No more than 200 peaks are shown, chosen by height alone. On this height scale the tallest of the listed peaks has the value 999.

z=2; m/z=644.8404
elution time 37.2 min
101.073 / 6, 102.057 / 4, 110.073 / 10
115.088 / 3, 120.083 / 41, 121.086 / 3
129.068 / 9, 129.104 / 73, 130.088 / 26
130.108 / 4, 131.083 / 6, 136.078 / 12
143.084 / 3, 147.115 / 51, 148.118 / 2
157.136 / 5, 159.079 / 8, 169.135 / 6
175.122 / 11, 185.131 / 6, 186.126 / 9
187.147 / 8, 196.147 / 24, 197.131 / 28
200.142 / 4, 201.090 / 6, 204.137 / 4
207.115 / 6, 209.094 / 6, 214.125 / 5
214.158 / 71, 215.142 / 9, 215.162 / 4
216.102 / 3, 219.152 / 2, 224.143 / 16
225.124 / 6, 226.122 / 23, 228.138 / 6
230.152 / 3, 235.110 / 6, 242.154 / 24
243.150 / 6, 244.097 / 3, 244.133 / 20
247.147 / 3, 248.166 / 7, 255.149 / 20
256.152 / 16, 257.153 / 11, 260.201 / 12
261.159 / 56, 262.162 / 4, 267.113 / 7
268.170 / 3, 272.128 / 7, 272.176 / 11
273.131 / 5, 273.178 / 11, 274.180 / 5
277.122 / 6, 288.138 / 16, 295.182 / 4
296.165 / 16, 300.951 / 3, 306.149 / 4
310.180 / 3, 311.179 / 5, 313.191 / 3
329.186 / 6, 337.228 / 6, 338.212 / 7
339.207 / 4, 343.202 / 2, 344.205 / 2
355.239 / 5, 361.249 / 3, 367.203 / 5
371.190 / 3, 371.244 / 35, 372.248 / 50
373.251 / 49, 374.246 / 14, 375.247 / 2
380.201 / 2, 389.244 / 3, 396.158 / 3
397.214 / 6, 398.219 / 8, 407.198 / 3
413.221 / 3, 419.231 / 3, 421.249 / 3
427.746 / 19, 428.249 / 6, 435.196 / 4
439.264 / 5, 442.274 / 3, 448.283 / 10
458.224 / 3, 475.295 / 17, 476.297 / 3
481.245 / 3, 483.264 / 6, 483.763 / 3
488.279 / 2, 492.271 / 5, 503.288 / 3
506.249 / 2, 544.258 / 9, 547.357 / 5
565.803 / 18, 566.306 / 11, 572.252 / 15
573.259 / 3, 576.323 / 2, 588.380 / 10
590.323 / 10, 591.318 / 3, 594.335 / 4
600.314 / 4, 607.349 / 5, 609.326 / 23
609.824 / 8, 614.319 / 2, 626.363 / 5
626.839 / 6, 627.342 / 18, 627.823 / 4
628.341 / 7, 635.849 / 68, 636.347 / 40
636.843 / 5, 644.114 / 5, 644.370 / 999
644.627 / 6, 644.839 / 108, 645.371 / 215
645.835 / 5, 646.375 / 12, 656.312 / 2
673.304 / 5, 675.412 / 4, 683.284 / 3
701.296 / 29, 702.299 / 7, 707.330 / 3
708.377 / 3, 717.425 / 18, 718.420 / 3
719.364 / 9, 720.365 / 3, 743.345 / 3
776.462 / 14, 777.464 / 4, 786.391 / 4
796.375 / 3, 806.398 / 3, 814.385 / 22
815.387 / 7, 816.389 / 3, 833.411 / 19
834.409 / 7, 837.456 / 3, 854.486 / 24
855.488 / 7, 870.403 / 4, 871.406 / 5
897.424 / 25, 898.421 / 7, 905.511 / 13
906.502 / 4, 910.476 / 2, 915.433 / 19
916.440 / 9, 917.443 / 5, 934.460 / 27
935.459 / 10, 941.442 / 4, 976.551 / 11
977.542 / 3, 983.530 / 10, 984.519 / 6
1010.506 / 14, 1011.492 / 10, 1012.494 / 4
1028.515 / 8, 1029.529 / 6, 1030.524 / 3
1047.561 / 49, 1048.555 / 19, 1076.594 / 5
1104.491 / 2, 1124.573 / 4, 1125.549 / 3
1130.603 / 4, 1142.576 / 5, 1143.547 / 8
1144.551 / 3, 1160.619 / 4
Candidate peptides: {"ASFEHEITINK": 0.99}
Mods: none | Molecular formula: C57H89N15O19 | Precursor error: +15.8 ppm | Intensity explained: 27% | Cleavages seen: 10 of 10 | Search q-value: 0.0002 | From protein: Ribosomal protein S18 alanine N-acetyltransferase (rimI, A0A2X0QX38) | Species: Brochothrix thermosphacta | Neutral mass: 1287.666 Da | Order not shown by the fragments: none
Interpreted peaks: 102.057: imm. E | 110.073: imm. H | 120.083: imm. F | 121.086: imm. F+i | 129.104: y_1-H2O | 130.088: y_1-NH3 | 130.108: y_1-H2O+i | 131.083: a_2 | 147.115: y_1 | 148.118: y_1+i | 159.079: b_2 | 243.150: y_2-H2O | 244.133: y_2-NH3 | 261.159: y_2 | 262.162: y_2+i | 288.138: b_3-H2O | 306.149: b_3 | 329.186: int. TIN | 374.246: y_3 | 375.247: y_3+i | 380.201: int. HEI | 396.158: int. EHE | 407.198: a_4 | 419.231: y_7-NH3²⁺ | 427.746: y_7²⁺ | 428.249: y_7²⁺+i | 435.196: b_4 | 442.274: int. ITIN | 458.224: b_8²⁺ | 475.295: y_4 | 476.297: y_4+i | 481.245: int. HEIT | 483.264: y_8-H2O²⁺ | 483.763: y_8-H2O²⁺+i | 492.271: y_8²⁺ | 544.258: a_5 | 565.803: y_9²⁺ | 566.306: y_9²⁺+i | 572.252: b_5 | 573.259: b_5+i | 588.380: y_5 | 600.314: y_10-H2O²⁺ | 609.326: y_10²⁺ | 609.824: y_10²⁺+i | 644.839: precursor²⁺ | 673.304: a_6 | 683.284: b_6-H2O | 701.296: b_6 | 702.299: b_6+i | 717.425: y_6 | 786.391: a_7 | 796.375: b_7-H2O | 814.385: b_7 | 815.387: b_7+i | 816.389: b_7+2i | 837.456: y_7-NH3 | 854.486: y_7 | 855.488: y_7+i | 897.424: b_8-H2O | 898.421: b_8-H2O+i | 915.433: b_8 | 916.440: b_8+i | 917.443: b_8+2i | 983.530: y_8 | 1010.506: b_9-H2O | 1028.515: b_9 | 1130.603: y_9
Likely co-fragmented peptide: QIAAETQVSITK (2+), giving 242.154: b_2 | 248.166: y_2 | 313.191: b_3 | 361.249: y_3 | 448.283: y_4 | 547.357: y_5 | 614.319: b_6 | 675.412: y_6 | 776.462: y_7 | 905.511: y_8 | 976.551: y_9

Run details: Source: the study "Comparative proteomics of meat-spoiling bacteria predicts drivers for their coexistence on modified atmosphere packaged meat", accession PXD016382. The sample: material: bacterial cells; medium: meat simulation medium; time: exponential growth phase. The proteins underwent trypsin digestion. Acquisition details: instrument Q Exactive HF-X, fragmentation HCD.